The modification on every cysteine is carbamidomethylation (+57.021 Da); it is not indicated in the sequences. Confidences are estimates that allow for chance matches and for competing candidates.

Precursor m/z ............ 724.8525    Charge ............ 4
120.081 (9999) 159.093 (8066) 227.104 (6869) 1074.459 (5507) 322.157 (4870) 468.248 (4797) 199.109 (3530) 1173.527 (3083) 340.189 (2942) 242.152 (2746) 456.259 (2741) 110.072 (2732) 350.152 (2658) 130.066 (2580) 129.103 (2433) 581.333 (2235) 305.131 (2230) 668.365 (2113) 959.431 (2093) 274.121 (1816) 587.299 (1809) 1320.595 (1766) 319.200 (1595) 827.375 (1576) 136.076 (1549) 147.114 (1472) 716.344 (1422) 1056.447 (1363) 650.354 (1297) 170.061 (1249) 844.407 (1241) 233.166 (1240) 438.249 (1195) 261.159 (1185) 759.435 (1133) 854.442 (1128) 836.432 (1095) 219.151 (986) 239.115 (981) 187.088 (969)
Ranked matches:
1. WYLFGM[Oxidation]GNEVDVHAAFFHGQVLTNK (confidence 60%)
2. anything else (confidence 40%)
Precursor neutral mass: 2895.381 Da
Assigned peaks: 110.072: imm. H | 120.081: imm. F | 129.103: y1-H2O | 136.076: imm. Y | 147.114: y1 | 159.093: imm. W | 261.159: y2 | 322.157: a2 | 350.152: b2 | 587.299: y10-NH3++ | 759.435: y7

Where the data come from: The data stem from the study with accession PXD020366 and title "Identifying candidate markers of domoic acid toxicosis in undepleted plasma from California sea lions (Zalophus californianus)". The sample derives from Zalophus californianus. Re-analysis of undepleted plasma from California sea lions with or without chronic domoic acid toxicosis, to find candidate protein markers of the disease. 31 plasma samples (14 with toxicosis, 17 without) were analysed in randomized order by label-free shotgun proteomics, with a pooled sample as technical replicate. Experimental condition: material: plasma, undepleted. Peptides were generated by digestion with trypsin. The instrument in this experiment was Orbitrap Fusion Lumos.